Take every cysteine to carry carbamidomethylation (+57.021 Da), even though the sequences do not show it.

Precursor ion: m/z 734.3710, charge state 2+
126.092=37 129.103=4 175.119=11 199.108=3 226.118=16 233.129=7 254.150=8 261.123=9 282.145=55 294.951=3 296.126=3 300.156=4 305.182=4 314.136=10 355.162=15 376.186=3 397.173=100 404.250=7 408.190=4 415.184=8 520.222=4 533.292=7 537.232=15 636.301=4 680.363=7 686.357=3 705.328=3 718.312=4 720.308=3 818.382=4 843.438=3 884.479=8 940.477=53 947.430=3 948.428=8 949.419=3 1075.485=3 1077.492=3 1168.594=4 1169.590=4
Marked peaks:
* 305.182 = y3
* 404.250 = y4
* 533.292 = y5
* 680.363 = y6
* 940.477 = y8
* 1168.594 = y10
* 300.156 = b2
* 415.184 = b3
* 129.103 = y1-H2O
* 282.145 = b2-H2O
* 397.173 = b3-H2O
* 233.129 = internal PY-CO
* 261.123 = internal PY
* 376.186 = internal FEV
* 408.190 = internal PYF
* 537.232 = internal PYFE
* 636.301 = internal PYFEV
* 1169.590 = y10 M+1
Assignment: [+42.0106]-EKDIPYFEVSAK
Certainty: fairly high
Modifications: acetylation on the N-terminus; Elemental formula: C68H102N14O22; Error: -1.3 ppm; Protein match: Ras-related protein Rab-7b (RAB7B, Q96AH8); Protein's organism: Homo sapiens; Neutral mass: 1466.727 Da; Order not shown by the fragments: E1-K2, P5-Y6, S10-K12

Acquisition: This sample is of Homo sapiens origin. The protease used was trypsin. The method of fragmentation was HCD.